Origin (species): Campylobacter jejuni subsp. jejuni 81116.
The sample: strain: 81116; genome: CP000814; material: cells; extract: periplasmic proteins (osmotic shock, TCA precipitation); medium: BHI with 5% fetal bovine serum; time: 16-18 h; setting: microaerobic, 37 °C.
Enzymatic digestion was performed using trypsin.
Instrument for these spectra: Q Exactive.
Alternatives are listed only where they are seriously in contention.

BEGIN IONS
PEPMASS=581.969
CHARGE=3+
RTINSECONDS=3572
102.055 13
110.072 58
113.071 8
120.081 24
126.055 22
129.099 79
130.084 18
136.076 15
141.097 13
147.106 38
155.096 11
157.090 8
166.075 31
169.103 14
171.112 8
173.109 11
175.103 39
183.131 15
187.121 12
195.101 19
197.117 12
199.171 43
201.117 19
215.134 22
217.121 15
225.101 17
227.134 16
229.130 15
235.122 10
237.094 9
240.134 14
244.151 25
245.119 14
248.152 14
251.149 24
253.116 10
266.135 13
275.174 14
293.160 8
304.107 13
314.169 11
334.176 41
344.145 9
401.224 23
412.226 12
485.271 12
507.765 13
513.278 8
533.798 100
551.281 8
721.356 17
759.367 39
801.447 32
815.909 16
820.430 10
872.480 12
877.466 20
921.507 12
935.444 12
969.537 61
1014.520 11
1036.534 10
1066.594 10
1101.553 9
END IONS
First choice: ILGMDLSHGGHLTHGAK
Match probability: 99%
Matched intensity: 18% | Bond coverage: 8 of 16 | Source protein: Serine hydroxymethyltransferase (glyA, A8FKI9) | Organism: Campylobacter jejuni | Neutral mass: 1742.885 Da | Order not shown by the fragments: G3-L6, G9-L12, G15-K17
Fragment assignments:
275.174,y3
412.226,y4
513.278,y5
877.466,y9
1014.520,y10
507.765,y10²⁺
1101.553,y11
551.281,y11²⁺
759.367,y15²⁺
815.909,y16²⁺
130.084,y1-NH3
110.072,imm H